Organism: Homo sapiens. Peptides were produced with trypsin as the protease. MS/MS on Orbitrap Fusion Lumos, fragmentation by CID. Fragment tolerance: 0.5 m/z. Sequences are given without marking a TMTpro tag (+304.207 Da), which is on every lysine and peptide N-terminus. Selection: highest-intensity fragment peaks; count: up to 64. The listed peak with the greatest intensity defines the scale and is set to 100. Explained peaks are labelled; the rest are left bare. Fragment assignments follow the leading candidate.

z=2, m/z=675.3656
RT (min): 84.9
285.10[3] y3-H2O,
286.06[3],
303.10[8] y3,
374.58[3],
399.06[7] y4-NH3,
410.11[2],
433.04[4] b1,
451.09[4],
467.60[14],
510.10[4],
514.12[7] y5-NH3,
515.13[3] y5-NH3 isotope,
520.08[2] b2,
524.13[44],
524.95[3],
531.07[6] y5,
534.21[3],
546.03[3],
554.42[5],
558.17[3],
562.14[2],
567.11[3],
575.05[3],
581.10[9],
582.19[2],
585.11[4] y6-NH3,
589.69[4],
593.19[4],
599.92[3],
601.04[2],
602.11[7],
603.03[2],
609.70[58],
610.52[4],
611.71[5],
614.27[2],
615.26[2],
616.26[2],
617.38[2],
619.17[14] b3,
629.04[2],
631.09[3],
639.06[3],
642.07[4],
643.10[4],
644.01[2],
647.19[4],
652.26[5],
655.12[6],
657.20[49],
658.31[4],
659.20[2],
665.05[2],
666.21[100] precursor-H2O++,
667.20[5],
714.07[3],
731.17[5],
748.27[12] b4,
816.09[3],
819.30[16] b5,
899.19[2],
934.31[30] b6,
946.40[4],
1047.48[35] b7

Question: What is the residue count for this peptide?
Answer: Length: 10 residues.

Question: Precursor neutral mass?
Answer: 1348.717 Da = 2 × (m/z − 1.00728).

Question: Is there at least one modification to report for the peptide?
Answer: Modifications to report: none.

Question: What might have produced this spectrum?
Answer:
1. QSVEADINGL: very strong

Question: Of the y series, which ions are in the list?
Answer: y3 and y5.

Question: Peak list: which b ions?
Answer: b1, b2, b3, b4, b5, b6 and b7.